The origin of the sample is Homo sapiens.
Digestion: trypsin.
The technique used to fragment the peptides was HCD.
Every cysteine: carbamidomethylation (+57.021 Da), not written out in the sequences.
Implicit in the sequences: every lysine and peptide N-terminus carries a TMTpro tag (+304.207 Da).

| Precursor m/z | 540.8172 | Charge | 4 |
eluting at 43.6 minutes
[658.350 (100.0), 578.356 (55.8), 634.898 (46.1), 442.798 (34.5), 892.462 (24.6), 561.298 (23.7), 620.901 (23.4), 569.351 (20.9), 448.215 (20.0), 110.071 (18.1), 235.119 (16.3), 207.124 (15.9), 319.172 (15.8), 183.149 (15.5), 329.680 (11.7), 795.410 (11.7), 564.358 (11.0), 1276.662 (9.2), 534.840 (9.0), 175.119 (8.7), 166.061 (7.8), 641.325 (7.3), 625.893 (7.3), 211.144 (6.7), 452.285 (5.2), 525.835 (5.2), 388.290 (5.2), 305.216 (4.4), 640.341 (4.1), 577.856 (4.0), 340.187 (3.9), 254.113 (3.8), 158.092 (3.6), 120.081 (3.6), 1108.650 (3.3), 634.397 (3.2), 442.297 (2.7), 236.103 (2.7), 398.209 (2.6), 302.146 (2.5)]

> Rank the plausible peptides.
{"FKPSSLPHPLEGSR": "99%"}

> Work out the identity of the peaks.
Imm-H at 110.07; Imm-F at 120.08; y1-NH3 at 158.09; y1 at 175.12; LP-CO internal at 183.15; PH-CO internal at 207.12; LP internal at 211.14; PH internal at 235.12; y3-NH3 at 302.15; cleaved tag at 305.22; y3 at 319.17; y6++ at 329.68; PLE internal at 340.19; y7++ at 398.21; b2++ at 442.80; y4 at 448.22; b1 at 452.29; b4-H2O++ at 525.84; b4++ at 534.84; y5 at 561.30; b5-H2O++ at 569.35; b5++ at 578.36; b6-H2O++ at 625.89; b6++ at 634.90; y6-H2O at 640.34; y6-NH3 at 641.33; y6 at 658.35; y7 at 795.41; y8 at 892.46; y12 at 1276.66

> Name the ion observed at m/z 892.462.
m/z 892.462 is due to y8, that is, the last 8 residues (PHPLEGSR), charge 1+.

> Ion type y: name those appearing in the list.
y1, y3, y4, y5, y6, y7, y8 and y12.

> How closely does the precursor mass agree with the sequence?
+2.3 ppm, based on a calculated m/z of 540.8160.